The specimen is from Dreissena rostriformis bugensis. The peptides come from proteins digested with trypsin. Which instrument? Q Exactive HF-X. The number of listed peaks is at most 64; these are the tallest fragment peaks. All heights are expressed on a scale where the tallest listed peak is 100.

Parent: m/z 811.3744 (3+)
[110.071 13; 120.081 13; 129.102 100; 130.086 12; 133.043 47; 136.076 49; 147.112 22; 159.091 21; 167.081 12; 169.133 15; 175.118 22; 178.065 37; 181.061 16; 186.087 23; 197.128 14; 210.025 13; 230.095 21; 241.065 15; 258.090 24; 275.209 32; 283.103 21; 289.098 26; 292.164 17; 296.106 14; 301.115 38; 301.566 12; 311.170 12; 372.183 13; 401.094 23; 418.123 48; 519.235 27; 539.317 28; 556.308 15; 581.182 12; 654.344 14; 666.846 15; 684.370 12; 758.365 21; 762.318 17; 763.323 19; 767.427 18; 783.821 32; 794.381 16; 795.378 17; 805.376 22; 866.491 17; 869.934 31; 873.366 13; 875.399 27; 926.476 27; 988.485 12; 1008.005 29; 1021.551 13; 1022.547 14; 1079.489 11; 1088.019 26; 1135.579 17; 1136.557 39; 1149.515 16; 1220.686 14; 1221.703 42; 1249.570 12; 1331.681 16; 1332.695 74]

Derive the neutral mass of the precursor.
Take the m/z, subtract 1.00728, multiply what remains by 3, and you get 2431.101 Da.

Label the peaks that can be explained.
129.102: y1-H2O+
130.086: y1-NH3+
133.043: a1+
136.076: immonium Y
147.112: y1+
230.095: a2+
258.090: b2+
275.209: y2+
418.123: b3+
539.317: y4+
581.182: b4+
654.344: y5+
767.427: y6+
783.821: b13++
805.376: p-H2O+++
866.491: y7+
869.934: y15++
926.476: y16++
1008.005: y17++
1088.019: y18++
1136.557: y19++

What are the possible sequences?
C(cam)PC(cam)YLGSRDDVQDVIDTYKK
Reliability: 0.99

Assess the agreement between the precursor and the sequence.
Computed m/z 811.3789, giving -5.5 ppm error.

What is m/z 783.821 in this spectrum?
The peak at m/z 783.821 is assigned to b13++, which represents the first 13 residues (CPCYLGSRDDVQD), charge 2+.

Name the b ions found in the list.
b2, b3, b4 and b13.

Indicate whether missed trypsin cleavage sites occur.
2, C-terminal to R8 and K19.